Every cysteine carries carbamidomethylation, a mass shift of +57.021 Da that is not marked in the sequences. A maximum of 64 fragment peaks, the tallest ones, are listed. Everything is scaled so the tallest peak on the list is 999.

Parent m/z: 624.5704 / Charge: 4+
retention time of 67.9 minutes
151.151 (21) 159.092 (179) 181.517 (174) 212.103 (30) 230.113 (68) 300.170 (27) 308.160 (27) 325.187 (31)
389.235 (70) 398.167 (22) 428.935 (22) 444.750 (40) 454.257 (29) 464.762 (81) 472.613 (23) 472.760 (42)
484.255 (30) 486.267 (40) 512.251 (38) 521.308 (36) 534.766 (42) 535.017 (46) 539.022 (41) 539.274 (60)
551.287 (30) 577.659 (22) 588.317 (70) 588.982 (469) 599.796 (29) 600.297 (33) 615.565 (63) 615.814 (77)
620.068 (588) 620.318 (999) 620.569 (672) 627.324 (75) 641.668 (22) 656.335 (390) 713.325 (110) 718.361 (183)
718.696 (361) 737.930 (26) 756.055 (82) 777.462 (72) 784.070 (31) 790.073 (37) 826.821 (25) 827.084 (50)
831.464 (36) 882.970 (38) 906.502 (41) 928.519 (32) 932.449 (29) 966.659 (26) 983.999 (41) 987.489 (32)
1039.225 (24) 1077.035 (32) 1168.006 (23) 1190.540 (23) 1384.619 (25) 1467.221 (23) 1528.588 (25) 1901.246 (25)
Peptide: QTLWSDIRTDIMEEGAKQFVK
Reliability: 90%
Modified residues: none; Error: -0.0 ppm; Matched intensity: 79%; Backbone bonds with an ion: 9 of 20; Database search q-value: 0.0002
Annotation: imm W 159.092, b2-H2O 212.103, b2 230.113, int(LW) 300.170, b3-H2O 325.187, y7 2+ 389.235, y8-H2O 2+ 444.750, int(DIRT) 486.267, b4-NH3 512.251, y4 521.308, y18 4+ 539.022, y18 4+ 13C 539.274, b9 2+ 551.287, y15 3+ 588.982, b10-H2O 2+ 599.796, b10-H2O 2+ 13C 600.297, precursor-H2O 4+ 620.068, precursor-NH3 4+ 620.318, precursor-NH3 4+ 13C 620.569, y16 3+ 627.324, y17 3+ 656.335, b6-H2O 713.325, y18 3+ 718.361, y18 3+ 13C 718.696, y19 3+ 756.055, y7 777.462, y15 2+ 882.970, y8 906.502, y17 2+ 983.999, y18 2+ 1077.035

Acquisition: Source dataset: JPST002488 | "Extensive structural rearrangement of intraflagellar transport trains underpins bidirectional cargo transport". This one is from Chlamydomonas reinhardtii. Deciliated cilia cross-linked in situ with 1 mM DSSO, acetone precipitated, reduced, alkylated, digested with trypsin/LysC, C18 desalted, fractionated by Superdex 30 size exclusion chromatography; Orbitrap Eclipse LC-MS with FAIMS at several compensation voltages. Cleavage enzyme: trypsin. Spectra were acquired on Orbitrap Eclipse.